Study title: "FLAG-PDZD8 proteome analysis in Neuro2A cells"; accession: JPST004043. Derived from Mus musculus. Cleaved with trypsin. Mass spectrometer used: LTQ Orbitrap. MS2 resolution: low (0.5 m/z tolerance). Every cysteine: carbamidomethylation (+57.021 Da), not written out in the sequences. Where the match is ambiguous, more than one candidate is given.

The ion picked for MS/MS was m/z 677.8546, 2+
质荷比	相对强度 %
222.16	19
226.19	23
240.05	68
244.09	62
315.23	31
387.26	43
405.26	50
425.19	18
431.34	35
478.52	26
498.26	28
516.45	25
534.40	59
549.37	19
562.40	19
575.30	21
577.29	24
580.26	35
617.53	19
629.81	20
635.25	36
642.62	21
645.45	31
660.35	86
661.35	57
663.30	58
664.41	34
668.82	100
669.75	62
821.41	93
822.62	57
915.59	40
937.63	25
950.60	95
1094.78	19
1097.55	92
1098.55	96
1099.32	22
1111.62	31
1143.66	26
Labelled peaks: y2 +PK 244.09, y3 +A 315.23, y4 +Y 478.52, y5 +V 577.29, y7 +FP 821.41, y8 +E 950.60, y9 +F 1097.55, y9^2 549.37, b3 +EKF 405.26, b4 +E 534.40, b9 1111.62, y2-H2O 226.19, b2-H2O 240.05, b3-H2O 387.26, b4-H2O 516.45, b5-H2O 663.30, prec-H2O^2 668.82
Shortlist:
  EKFEFPVYAPK, probability 0.99
Mods: none
Calculated mass: 1353.6969 Da
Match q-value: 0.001
Protein match: Transmembrane 9 superfamily member (Tm9sf5, A2AFI6)
Protein positions: 504-514
Organism: Mus musculus
Measured neutral mass: 1353.695 Da